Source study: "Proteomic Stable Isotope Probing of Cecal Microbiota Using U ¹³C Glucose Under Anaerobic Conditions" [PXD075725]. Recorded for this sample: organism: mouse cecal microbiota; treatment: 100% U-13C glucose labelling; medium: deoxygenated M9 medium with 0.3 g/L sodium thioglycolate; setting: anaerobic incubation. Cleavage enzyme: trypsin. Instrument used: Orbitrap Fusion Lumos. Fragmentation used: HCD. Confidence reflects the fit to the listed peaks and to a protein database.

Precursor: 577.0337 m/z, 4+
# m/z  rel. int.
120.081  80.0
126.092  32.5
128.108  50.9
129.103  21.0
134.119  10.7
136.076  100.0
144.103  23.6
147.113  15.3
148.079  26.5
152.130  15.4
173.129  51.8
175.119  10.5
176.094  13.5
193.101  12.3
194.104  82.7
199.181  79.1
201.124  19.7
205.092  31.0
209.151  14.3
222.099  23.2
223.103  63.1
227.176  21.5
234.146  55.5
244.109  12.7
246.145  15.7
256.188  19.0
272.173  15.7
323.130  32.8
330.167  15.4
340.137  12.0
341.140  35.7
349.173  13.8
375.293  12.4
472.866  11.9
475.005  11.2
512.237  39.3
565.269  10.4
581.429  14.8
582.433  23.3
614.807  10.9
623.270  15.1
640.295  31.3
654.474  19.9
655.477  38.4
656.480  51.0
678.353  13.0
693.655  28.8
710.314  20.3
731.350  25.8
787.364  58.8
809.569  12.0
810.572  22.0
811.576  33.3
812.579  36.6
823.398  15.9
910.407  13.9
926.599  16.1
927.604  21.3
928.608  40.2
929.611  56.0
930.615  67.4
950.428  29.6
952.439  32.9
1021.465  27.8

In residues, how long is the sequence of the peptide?
Number of residues: 19.

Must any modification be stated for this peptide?
None.

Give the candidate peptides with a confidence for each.
IIGDHTDKYIQAYFQYDSK
Est. probability: 99%

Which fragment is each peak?
y1 147.113, y2 234.146, y3 349.173, y4 512.237, y5 640.295, y6 787.364, y7 950.428, y8 1021.465, y17+++ 693.655, y18+++ 731.350, b2 227.176, b12++ 678.353, y1-H2O 129.103, y5-NH3 623.270, a2 199.181, imm. F 120.081, imm. Y 136.076

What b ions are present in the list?
b2 and b12.